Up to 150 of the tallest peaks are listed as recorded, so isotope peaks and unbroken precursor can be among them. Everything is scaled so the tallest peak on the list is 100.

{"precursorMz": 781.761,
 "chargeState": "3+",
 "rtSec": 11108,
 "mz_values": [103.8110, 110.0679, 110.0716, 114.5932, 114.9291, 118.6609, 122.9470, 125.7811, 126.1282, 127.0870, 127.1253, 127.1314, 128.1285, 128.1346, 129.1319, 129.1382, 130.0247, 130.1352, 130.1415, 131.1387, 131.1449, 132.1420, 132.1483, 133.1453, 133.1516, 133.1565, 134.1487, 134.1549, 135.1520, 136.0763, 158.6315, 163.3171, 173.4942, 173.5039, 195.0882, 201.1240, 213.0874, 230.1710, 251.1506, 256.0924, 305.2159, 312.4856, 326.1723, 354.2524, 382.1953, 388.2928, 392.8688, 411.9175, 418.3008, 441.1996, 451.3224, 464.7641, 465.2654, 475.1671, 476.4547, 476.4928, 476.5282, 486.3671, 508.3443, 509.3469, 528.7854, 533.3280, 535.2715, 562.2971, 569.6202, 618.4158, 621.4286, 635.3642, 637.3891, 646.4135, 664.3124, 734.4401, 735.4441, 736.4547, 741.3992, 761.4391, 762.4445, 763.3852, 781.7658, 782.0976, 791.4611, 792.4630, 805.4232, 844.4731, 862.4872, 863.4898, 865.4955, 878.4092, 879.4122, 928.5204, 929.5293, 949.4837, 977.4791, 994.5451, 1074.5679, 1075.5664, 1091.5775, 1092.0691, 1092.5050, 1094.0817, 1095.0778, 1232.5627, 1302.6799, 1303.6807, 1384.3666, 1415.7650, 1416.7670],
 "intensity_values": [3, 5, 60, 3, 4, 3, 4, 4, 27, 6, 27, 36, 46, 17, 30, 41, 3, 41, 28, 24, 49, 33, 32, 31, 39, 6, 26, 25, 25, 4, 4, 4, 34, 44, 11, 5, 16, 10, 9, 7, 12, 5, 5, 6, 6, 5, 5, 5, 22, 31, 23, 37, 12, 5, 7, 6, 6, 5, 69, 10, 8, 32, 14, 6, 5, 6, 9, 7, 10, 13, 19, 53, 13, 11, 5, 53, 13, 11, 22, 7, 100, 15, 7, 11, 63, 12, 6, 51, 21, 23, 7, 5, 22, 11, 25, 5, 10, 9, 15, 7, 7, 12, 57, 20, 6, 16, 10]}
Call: (tmtpro)-LDIDTPDIDIHGPEGK(tmtpro)
Certainty: very high
Also possible: -
Mods: a TMTpro tag on the N-terminus and a TMTpro tag on K16 | Elemental formula: C91[13C]14H169N21[15N]4O34 | Calculated monoisotopic mass: 2342.2615 Da | Explained intensity: 76% | Bond coverage: 13 of 15 | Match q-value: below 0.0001 | Taxon: Mus musculus | Neutral mass: 2342.261 Da
Identified fragments: imm H 110.0716 | reporter 126.1282 | reporter 127.1253 | reporter 127.1314 | reporter 128.1285 | reporter 128.1346 | reporter 129.1319 | reporter 129.1382 | reporter 130.1352 | reporter 130.1415 | reporter 131.1387 | reporter 131.1449 | reporter 132.1420 | reporter 132.1483 | reporter 133.1453 | reporter 133.1516 | reporter 133.1565 | reporter 134.1487 | reporter 134.1549 | reporter 135.1520 | internal HG 195.0882 | internal PD 213.0874 | internal IH 251.1506 | whole tag 305.2159 | internal PDI 326.1723 | b1 418.3008 | internal PDID 441.1996 | y1 451.3224 | y6++ 464.7641 | y6++ isotope 465.2654 | y2 508.3443 | y2 isotope 509.3469 | b2 533.3280 | a3 618.4158 | y9++ 635.3642 | y3 637.3891 | b3 646.4135 | y4 734.4401 | y4 isotope 735.4441 | y11++ 741.3992 | b4 761.4391 | b4 isotope 762.4445 | parent+++ 781.7658 | parent+++ isotope 782.0976 | y5 791.4611 | y5 isotope 792.4630 | b12++ 805.4232 | b5-H2O 844.4731 | b5 862.4872 | b5 isotope 863.4898 | y6 928.5204 | y6 isotope 929.5293 | b7 1074.5679 | b7 isotope 1075.5664 | b9 1302.6799 | b9 isotope 1303.6807 | b10 1415.7650 | b10 isotope 1416.7670

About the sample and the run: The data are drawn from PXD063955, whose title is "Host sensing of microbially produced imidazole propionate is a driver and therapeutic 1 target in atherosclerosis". Sample organism: Mus musculus. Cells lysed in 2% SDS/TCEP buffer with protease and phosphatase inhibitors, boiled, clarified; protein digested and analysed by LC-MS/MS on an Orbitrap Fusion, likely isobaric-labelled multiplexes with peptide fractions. Digestion of the proteins employed trypsin. Mass spectrometer: Orbitrap Fusion. Fragmentation method: HCD.